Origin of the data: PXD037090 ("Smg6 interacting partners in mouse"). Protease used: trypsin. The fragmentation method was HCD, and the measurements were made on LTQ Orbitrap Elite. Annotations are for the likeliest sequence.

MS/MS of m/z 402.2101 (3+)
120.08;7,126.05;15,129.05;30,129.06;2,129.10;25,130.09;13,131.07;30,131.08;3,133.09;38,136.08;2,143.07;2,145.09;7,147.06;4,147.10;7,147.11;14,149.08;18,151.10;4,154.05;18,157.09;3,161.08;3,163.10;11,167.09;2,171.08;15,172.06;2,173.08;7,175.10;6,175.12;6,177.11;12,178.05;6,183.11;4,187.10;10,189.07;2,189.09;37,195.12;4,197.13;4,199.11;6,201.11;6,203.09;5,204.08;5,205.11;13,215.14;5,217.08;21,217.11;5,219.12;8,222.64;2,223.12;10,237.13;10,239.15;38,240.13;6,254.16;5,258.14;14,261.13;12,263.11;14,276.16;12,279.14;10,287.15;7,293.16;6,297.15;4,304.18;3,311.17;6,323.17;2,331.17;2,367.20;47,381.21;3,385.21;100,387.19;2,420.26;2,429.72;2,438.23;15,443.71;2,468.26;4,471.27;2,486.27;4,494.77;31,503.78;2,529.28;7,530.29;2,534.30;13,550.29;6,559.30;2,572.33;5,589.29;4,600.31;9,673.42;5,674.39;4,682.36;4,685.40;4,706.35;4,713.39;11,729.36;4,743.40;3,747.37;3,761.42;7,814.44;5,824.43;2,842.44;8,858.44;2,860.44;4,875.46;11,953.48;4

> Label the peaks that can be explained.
{"y1+ +K": 147.11, "y2+ +E": 276.16, "y6+": 761.42, "y6++": 381.21, "y7+ +N": 875.46, "y7++": 438.23, "y8++ +L": 494.77, "y9++ +E": 559.30, "b2+ +SE": 217.08, "y1-H2O+": 129.10, "y1-NH3+": 130.09, "y2-H2O+": 258.14, "y3-H2O+": 387.19, "y6-H2O+": 743.40, "y7-NH3+": 858.44, "y7-NH3++": 429.72, "y8-NH3++": 486.27, "y9-H2O++": 550.29, "a2+": 189.09, "int. LNSR": 471.27}

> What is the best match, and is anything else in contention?
SELNSRLEEK
Reliability: 99%
Other possibilities: n/a

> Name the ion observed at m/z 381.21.
The ion at m/z 381.21 is y6++, corresponding to the last 6 residues (SRLEEK), charge 2+.

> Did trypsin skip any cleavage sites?
1; cleavage was missed after R6.

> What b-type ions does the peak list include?
b2.